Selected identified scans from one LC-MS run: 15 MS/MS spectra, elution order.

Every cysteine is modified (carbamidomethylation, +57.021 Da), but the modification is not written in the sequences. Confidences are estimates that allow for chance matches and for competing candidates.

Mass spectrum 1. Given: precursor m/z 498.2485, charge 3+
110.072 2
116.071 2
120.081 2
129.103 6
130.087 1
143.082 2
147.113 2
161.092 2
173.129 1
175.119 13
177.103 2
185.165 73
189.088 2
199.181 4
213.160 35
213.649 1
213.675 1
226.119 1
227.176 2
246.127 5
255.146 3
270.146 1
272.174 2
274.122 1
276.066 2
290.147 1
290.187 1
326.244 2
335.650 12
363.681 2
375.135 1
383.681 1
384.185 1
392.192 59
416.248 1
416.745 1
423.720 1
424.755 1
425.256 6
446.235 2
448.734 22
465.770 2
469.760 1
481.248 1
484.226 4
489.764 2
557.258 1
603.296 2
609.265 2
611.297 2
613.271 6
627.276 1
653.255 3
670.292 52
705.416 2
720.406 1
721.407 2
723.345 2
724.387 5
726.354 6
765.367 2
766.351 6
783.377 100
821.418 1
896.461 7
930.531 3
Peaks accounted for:
- y1 +K, 147.113
- y6, 705.416
- y8 +PQ, 930.531
- y8++, 465.770
- y10++ +CD, 603.296
- b2 +ST, 189.088
- y1-H2O, 129.103
- y1-NH3, 130.087
- b3-H2O, 270.146
- a2, 161.092
Leading candidate: STVCDPQTETVKK (strong)

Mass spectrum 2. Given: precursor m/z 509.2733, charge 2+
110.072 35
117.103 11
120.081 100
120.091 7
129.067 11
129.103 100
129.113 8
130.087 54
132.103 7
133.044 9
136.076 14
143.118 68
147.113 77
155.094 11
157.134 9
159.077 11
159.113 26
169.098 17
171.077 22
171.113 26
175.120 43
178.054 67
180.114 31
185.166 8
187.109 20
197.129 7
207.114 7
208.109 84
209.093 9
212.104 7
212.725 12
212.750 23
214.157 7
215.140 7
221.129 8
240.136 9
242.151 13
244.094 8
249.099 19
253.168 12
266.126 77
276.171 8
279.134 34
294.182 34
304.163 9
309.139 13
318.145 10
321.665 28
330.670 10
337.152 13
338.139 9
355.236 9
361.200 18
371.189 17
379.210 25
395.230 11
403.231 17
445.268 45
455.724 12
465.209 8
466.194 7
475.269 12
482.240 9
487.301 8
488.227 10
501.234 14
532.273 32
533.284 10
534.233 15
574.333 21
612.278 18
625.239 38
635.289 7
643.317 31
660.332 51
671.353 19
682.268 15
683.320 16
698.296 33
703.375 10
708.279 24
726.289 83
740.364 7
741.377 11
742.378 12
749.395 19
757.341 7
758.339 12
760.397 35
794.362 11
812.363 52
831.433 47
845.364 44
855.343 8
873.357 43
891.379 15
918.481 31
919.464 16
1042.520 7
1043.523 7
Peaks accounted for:
- y1 +R, 175.120
- y4 +VVN, 487.301
- y5 +S, 574.333
- y6 +E, 703.375
- y7 +G, 760.397
- y8 +A, 831.433
- b2 +VS, 187.109
- b2-H2O, 169.098
- b3-H2O, 240.136
- a2, 159.113
- R immonium, 129.113
Leading candidate: VSAGESVVNR (strong)

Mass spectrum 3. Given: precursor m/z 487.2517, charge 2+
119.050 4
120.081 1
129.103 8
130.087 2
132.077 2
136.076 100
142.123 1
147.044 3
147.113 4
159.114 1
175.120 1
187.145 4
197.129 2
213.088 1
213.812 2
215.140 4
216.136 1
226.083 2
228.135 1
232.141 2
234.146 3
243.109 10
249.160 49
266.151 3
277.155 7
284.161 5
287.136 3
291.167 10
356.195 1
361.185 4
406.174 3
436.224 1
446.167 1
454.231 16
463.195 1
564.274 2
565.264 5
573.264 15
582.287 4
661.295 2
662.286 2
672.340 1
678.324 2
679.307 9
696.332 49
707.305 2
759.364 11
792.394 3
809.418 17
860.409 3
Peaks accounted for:
- y1 +R, 175.120
- y2 +G, 232.141
- y3 +E, 361.185
- y5 +PD, 573.264
- y5++, 287.136
- y7 +SV, 759.364
- y8 +T, 860.409
- b2 +LT, 215.140
- b2-H2O, 197.129
- b3-H2O, 284.161
- a2, 187.145
Leading candidate: LTSVPDEGR (strong)

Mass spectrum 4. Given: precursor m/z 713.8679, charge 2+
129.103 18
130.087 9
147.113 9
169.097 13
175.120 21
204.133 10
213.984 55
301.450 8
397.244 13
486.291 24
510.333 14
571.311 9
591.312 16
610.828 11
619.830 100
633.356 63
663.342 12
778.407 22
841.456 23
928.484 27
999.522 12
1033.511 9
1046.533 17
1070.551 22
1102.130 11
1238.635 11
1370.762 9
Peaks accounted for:
- y1 +R, 175.120
- y5, 591.312
- y7 +HL, 841.456
- y8 +S, 928.484
- y9 +A, 999.522
- y10 +A, 1070.551
- y11++ +A, 571.311
- y12 +P, 1238.635
- y12++, 619.830
- y13++ +S, 663.342
- y12-H2O++, 610.828
- int(PA), 169.097
Leading candidate: TSPAAASHLESTVR (very strong)

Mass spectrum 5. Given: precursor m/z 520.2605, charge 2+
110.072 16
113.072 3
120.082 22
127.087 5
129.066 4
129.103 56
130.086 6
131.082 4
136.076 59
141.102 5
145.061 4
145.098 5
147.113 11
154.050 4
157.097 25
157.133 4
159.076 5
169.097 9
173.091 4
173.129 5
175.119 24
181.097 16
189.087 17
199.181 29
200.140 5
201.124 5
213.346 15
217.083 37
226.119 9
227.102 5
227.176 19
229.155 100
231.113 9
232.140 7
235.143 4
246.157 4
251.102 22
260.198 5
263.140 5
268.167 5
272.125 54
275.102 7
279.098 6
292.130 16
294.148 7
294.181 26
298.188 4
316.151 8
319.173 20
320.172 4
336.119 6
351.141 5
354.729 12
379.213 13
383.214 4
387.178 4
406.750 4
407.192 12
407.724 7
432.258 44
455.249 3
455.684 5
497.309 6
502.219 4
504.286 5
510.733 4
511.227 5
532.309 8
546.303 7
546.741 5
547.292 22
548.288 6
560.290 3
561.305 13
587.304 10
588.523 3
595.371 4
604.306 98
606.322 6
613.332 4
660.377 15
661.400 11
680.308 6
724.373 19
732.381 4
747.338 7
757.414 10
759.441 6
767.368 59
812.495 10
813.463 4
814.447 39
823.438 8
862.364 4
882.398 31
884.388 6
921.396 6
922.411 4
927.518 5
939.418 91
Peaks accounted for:
- y1 +K, 147.113
- y2 +M(ox), 294.148
- y4 +PI, 504.286
- y5 +G, 561.305
- y6 +Y, 724.373
- y7 +V, 823.438
- b2 +SE, 217.083
- b3 +V, 316.151
- y1-H2O, 129.103
- y1-NH3, 130.086
- y5-CH4SO, 497.309
- y6-CH4SO, 660.377
- y7-CH4SO, 759.441
- a2, 189.087
- Y immonium, 136.076
Leading candidate: SEVYGPIM(ox)K (strong)
Further peaks fit a co-eluting peptide: VGDYGDISGR, charge 2, m/z 519.75; its peaks: b2 157.097, y1 175.119, y2 232.140, b3 272.125, y3 319.173, y4 432.258, y6 604.306, y7 767.368, y8 882.398, y9 939.418

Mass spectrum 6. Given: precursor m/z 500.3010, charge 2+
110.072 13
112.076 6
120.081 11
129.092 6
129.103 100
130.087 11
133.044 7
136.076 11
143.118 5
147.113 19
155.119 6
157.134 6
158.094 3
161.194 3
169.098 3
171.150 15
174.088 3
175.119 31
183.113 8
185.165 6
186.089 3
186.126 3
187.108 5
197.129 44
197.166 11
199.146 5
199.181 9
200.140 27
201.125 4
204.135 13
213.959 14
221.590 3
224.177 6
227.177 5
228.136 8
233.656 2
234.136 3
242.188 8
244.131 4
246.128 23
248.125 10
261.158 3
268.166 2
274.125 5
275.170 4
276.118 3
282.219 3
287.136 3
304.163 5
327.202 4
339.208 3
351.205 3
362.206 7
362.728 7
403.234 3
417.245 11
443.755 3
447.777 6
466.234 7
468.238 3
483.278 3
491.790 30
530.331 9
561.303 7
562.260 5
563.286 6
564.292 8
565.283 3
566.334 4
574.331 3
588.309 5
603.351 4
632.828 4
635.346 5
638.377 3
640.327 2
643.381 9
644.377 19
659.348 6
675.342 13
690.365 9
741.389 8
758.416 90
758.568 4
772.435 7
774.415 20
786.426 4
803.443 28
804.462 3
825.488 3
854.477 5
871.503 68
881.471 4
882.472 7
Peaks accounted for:
- y1 +R, 175.119
- y2 +E, 304.163
- y3 +L, 417.245
- y4 +L, 530.331
- y5 +N, 644.377
- y6 +N, 758.416
- y7 +L, 871.503
- b2 +KL, 242.188
- b7, 825.488
- y1-NH3, 158.094
- y2-NH3, 287.136
- y6-NH3, 741.389
- y7-NH3, 854.477
- b2-H2O, 224.177
- b3-NH3, 339.208
- b5-NH3, 566.334
- p-NH3++, 491.790
Leading candidate: KLNNLLER (very strong)

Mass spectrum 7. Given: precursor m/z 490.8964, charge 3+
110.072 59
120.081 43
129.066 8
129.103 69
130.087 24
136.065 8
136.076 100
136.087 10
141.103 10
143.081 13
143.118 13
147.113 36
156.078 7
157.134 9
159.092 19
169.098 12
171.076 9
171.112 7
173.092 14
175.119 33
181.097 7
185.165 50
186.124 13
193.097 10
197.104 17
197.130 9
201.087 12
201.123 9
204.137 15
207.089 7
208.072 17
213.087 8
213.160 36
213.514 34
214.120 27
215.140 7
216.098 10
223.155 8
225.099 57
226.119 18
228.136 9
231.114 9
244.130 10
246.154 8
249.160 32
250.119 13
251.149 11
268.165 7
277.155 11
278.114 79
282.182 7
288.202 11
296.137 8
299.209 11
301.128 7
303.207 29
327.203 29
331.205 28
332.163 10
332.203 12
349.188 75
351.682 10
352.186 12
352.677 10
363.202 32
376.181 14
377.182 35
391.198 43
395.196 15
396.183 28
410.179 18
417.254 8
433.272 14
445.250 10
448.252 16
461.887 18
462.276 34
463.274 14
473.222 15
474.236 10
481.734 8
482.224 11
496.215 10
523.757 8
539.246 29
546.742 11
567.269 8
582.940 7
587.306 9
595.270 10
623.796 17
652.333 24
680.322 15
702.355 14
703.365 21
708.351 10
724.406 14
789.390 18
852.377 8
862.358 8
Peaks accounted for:
- y1 +K, 147.113
- y3 +ND, 376.181
- y4 +Y, 539.246
- y5 +I, 652.333
- y6 +H, 789.390
- y6++, 395.196
- y8++ +AW, 523.757
- y10++ +AE, 623.796
- y11+++ +H, 461.887
- b2 +SH, 225.099
- b3 +A, 296.137
- b5 +EA, 496.215
- b7++ +WH, 410.179
- y1-H2O, 129.103
- y1-NH3, 130.087
- y2-H2O, 244.130
- b2-H2O, 207.089
- a2, 197.104
- int(IYN), 391.198
- H immonium, 110.072
- Y immonium, 136.076
- W immonium, 159.092
Leading candidate: SHAEAWHIYNDK (very strong)

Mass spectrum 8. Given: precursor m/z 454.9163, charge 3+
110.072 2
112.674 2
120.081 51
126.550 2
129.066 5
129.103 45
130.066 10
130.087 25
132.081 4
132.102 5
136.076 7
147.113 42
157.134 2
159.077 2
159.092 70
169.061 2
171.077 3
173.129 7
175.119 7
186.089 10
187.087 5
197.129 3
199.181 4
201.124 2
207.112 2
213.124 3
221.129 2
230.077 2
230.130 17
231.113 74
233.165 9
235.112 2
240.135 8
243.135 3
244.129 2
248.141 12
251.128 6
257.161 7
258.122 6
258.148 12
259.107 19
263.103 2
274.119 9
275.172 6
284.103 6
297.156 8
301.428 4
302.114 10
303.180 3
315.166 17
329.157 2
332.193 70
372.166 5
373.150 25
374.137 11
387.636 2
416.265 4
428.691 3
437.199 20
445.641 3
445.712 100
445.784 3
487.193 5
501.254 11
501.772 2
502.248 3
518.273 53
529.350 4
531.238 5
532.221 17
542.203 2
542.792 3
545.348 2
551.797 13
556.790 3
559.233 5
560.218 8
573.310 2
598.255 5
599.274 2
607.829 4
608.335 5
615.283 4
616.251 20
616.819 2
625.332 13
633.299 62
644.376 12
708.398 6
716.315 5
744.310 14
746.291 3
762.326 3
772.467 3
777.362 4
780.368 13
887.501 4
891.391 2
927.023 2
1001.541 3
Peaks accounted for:
- y1 +R, 175.119
- y2 +Q, 303.180
- y3 +I, 416.265
- y4 +I, 529.350
- y5 +D, 644.376
- y6 +K, 772.467
- y7 +D, 887.501
- y8 +N, 1001.541
- y9++ +T, 551.797
- y10++ +F, 625.332
- y9-H2O++, 542.792
- y10-NH3++, 616.819
- a2, 233.165
- F immonium, 120.081
Leading candidate: IFTNDKDIIQR (strong)

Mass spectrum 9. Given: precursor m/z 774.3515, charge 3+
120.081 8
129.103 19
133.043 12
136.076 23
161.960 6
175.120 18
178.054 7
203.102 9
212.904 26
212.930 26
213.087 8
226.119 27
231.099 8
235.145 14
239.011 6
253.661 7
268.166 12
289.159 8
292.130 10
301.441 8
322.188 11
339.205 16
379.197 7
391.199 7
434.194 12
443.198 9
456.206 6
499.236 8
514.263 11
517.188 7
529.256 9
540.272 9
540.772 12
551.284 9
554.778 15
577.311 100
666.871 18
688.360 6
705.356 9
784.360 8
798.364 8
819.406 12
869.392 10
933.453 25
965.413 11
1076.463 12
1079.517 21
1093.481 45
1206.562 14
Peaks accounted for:
- y1 +R, 175.120
- y2 +F, 322.188
- y5 +PGT, 577.311
- y5++, 289.159
- y6 +Q, 705.356
- y7 +N, 819.406
- y8 +N, 933.453
- y9 +C, 1093.481
- y10 +I, 1206.562
- b2 +ET, 231.099
- b4 +PQ, 456.206
- y9-NH3, 1076.463
- b2-H2O, 213.087
- b5-H2O, 551.284
- a2, 203.102
- int(PQ), 226.119
- int(PQI), 339.205
- int(PQIC), 499.236
- F immonium, 120.081
- C(cam) immonium, 133.043
Leading candidate: ETPQICGQNSICNNQPGTFR (very strong)

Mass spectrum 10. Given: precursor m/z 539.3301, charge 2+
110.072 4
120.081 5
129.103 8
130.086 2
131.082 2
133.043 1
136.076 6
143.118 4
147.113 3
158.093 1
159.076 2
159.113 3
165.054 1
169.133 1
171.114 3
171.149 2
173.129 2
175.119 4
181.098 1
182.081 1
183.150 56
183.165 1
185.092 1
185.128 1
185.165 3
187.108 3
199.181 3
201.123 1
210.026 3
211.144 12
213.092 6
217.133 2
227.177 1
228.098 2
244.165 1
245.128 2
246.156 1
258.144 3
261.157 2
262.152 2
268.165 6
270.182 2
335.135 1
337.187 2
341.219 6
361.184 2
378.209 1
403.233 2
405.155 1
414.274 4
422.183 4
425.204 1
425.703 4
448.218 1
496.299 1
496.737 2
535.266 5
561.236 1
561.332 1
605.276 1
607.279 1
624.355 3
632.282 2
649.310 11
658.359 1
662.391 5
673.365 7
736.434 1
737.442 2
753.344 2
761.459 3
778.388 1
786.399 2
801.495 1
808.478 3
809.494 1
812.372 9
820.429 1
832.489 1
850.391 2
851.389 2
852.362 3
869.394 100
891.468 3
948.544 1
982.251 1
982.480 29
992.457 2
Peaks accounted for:
- y1 +R, 175.119
- y4 +ALH, 496.299
- y5 +Q, 624.355
- y6 +L, 737.442
- y7 +A, 808.478
- b2 +GL, 171.114
- b3 +V, 270.182
- b4 +A, 341.219
- y1-NH3, 158.093
- a2, 143.118
- H immonium, 110.072
Leading candidate: GLVALQALHR (strong)

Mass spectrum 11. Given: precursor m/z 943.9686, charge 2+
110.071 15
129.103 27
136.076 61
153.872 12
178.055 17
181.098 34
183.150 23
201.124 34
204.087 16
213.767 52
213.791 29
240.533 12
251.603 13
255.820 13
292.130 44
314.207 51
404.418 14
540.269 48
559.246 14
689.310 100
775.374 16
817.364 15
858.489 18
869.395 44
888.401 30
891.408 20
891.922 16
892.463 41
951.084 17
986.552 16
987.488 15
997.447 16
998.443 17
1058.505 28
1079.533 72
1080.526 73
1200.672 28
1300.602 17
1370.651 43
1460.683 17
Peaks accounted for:
- y6, 689.310
- y7 +Q, 817.364
- y8 +A, 888.401
- y9 +V, 987.488
- y10 +A, 1058.505
- y13 +GGQ, 1300.602
- b2 +SL, 201.124
- b3 +L, 314.207
- y1-H2O, 129.103
- y17-NH3++, 891.922
Leading candidate: SLLICGGQAVAQPDNTDK (strong)

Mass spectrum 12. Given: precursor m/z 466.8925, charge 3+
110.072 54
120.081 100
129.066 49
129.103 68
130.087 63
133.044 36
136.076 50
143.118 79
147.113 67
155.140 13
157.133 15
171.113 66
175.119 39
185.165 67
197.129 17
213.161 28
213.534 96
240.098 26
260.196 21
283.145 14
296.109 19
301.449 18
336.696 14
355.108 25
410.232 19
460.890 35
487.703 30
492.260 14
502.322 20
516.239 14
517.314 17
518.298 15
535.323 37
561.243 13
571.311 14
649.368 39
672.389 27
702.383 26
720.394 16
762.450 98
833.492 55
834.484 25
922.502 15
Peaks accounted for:
- y1 +K, 147.113
- y2 +L, 260.196
- y4 +QF, 535.323
- y5 +H, 672.389
- y5++, 336.696
- y6++ +F, 410.232
- y1-H2O, 129.103
- y1-NH3, 130.087
- y4-H2O, 517.314
- y4-NH3, 518.298
- b2-NH3, 240.098
- b7-H2O++, 487.703
- b8-H2O++, 561.243
- p-H2O+++, 460.890
- H immonium, 110.072
- F immonium, 120.081
- C(cam) immonium, 133.044
- Y immonium, 136.076
Leading candidate: QQCYFHQFLK (very strong)

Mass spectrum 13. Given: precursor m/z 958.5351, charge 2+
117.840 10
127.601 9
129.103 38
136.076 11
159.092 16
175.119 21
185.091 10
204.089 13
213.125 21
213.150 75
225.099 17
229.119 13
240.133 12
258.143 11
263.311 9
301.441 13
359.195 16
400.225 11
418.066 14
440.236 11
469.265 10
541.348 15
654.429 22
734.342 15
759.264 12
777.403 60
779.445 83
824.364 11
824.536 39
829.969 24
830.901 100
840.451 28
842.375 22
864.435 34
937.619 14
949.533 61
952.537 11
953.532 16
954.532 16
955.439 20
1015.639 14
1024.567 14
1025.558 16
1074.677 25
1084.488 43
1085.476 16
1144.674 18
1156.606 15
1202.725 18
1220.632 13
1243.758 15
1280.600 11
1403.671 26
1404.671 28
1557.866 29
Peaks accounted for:
- y1 +R, 175.119
- y5, 541.348
- y6 +L, 654.429
- y8 +GI, 824.536
- y9 +L, 937.619
- y10 +H, 1074.677
- y11 +Q, 1202.725
- y14 +PEE, 1557.866
- y14++, 779.445
- y15++ +T, 829.969
- b2 +EK, 258.143
- b3 +T, 359.195
- b7, 842.375
- b2-H2O, 240.133
- b7-H2O, 824.364
- p-H2O++, 949.533
- int(PEEQHL), 734.342
Leading candidate: EKTPEEQHLGILGPVIR (very strong)

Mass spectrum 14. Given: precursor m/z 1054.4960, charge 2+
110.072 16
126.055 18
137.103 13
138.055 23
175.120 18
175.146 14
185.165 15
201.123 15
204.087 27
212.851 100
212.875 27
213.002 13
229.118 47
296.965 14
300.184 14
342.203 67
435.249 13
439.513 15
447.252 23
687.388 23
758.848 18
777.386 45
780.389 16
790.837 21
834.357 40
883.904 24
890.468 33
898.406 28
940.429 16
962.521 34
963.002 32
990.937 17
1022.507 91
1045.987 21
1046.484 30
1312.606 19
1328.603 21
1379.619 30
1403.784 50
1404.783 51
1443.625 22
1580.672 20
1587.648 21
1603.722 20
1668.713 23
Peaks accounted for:
- y1 +R, 175.120
- y10, 1328.603
- y11 +D, 1443.625
- y12 +H, 1580.672
- y12++, 790.837
- y13++ +S, 834.357
- y14++ +V, 883.904
- y15++ +L, 940.429
- b2 +DL, 229.118
- b3 +L, 342.203
- b7, 780.389
- y12-CH4SO++, 758.848
- y13-CH4SO, 1603.722
- a2, 201.123
- p-NH3++, 1045.987
- H immonium, 110.072
- p-NH3++ M+1, 1046.484
Leading candidate: DLLVSHDTWNNYQSM(ox)LR (strong)

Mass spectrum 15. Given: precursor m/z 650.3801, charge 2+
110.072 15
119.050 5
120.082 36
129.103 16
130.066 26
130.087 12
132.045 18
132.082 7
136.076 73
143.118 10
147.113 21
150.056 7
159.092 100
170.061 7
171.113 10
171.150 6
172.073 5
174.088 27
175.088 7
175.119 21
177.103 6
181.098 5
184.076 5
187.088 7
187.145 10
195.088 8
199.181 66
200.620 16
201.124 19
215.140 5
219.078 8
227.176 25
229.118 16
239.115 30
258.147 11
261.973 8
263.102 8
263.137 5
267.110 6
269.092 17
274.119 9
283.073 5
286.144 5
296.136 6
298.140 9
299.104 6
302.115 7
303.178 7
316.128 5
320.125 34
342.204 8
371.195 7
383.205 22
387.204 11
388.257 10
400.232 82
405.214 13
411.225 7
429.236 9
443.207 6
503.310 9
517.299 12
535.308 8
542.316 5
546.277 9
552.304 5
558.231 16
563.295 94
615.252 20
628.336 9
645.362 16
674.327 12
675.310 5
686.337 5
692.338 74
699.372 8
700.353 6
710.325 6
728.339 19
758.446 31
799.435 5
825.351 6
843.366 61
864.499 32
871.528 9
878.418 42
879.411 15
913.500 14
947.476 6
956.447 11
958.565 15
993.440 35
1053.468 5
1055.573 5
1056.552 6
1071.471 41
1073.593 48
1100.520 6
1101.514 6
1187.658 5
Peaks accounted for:
- y1 +K, 147.113
- y3 +LQ, 388.257
- y4 +E, 517.299
- y5 +Q, 645.362
- y6 +I, 758.446
- y7 +L, 871.528
- y8 +S, 958.565
- y9 +D, 1073.593
- b2 +LL, 227.176
- b3 +D, 342.204
- b4 +S, 429.236
- b5 +L, 542.316
- y1-H2O, 129.103
- y1-NH3, 130.087
- y2-NH3, 258.147
- y5-NH3, 628.336
- y9-H2O, 1055.573
- y9-NH3, 1056.552
- b4-H2O, 411.225
- a2, 199.181
Leading candidate: LLDSLIQELQK (very strong)
Further peaks fit a co-eluting peptide: THGFDGLDLDWEYPGAR, charge 3, m/z 650.30; its peaks: y1 175.119, b2 239.115, b3 296.136, y3 303.178, y4 400.232, b4 443.207, b5 558.231, y5 563.295, b6 615.252, y6 692.338, b7 728.339, b8 843.366, y7 878.418, b9 956.447, y8 993.440

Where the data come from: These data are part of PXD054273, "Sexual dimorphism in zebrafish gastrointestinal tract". Taxon: Danio rerio. Sample details: material: gastrointestinal tract. The enzyme used for digestion was trypsin. Fragmentation: HCD; instrument: Q Exactive HF.